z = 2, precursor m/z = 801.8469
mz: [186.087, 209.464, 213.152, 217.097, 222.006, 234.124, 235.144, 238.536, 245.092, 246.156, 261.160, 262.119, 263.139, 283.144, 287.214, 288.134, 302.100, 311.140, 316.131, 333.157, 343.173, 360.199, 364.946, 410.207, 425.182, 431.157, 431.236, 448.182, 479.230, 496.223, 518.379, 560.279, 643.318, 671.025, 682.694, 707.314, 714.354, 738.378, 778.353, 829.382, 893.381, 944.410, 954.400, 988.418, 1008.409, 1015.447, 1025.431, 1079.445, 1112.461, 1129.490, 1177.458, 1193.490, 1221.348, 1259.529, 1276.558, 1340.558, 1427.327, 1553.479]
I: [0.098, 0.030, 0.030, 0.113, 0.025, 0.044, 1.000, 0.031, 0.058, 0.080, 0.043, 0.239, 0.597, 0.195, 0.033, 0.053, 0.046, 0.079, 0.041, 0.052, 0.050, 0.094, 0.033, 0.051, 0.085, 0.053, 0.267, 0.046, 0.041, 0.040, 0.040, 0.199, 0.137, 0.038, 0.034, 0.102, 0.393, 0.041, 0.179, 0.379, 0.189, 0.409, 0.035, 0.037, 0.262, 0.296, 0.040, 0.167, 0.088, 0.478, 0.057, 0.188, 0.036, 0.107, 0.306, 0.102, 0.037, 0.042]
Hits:
1. VYFNADDAM(ox)EANAR [near certain, 99%]
Chemical formula: C67H99N19O25S
Precursor mass error: +0.8 ppm
Bond coverage: 11 of 13
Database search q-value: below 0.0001
From protein: Pyruvate, phosphate dikinase (ppd, Q8KBV0)
Position in protein: 433-446
Species: Chlorobaculum tepidum
Ion assignments:
186.087: int. NA
234.124: int. FN-28
235.144: a2
246.156: y2
262.119: int. FN
263.139: b2
283.144: int. YF-28
302.100: int. ADD
311.140: int. YF
333.157: int. FNA
343.173: y3-17
360.199: y3
410.207: b3
425.182: int. YFN
431.236: y4
448.182: int. FNAD
496.223: int. YFNA
560.279: y5
643.318: y6-64
707.314: y6
714.354: y7-64
778.353: y7
829.382: y8-64
893.381: y8
944.410: y9-64
1008.409: y9
1015.447: y10-64
1079.445: y10
1129.490: y11-64
1193.490: y11
1276.558: y12-64
1340.558: y12

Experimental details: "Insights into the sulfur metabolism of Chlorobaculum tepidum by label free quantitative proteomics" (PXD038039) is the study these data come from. organism=Chlorobaculum tepidum TLS. Sample conditions: material: whole cell lysate; time: 40 hours post incubation. For digestion, trypsin was used. Peptide fragmentation: HCD.